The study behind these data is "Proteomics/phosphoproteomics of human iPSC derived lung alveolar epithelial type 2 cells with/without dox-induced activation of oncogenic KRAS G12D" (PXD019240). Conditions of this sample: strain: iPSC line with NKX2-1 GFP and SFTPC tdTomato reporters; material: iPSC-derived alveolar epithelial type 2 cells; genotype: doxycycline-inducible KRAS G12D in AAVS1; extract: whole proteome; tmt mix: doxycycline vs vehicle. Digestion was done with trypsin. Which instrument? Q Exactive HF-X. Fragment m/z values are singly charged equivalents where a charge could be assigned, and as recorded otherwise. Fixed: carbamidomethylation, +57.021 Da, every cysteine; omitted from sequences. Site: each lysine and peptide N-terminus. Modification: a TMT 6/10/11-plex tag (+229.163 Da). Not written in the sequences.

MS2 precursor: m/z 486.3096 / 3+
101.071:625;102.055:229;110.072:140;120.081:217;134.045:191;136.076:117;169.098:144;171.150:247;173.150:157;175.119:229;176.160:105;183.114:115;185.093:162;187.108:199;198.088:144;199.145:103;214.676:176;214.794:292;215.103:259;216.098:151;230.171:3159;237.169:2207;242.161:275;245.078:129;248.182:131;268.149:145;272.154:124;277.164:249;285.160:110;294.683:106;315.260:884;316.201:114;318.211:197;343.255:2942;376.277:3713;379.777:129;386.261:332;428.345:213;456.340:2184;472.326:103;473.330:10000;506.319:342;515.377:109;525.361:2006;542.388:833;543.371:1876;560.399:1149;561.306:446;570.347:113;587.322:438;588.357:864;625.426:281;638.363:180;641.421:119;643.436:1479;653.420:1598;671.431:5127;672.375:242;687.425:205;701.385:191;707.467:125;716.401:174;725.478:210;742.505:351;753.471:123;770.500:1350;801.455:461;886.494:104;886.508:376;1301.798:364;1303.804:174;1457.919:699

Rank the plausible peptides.
  IISQVVDPK | 0.99

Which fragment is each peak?
y1: 376.277
y2: 473.330
y2^2+: 237.169
y3: 588.357
y3^2+: 294.683
y4: 687.425
b1: 343.255
b2: 456.340
b3: 543.371
b4: 671.431
b5: 770.500
y3-H2O: 570.347
b3-H2O: 525.361
b4-H2O: 653.420
b5-NH3: 753.471
a1: 315.260
a2: 428.345
a3: 515.377
a4: 643.436
a5: 742.505
VV-CO internal: 171.150
VD-CO internal: 187.108
SQ-H2O internal: 198.088
VV internal: 199.145
VD internal: 215.103
SQ internal: 216.098
imm Q: 101.071
cleaved tag: 230.171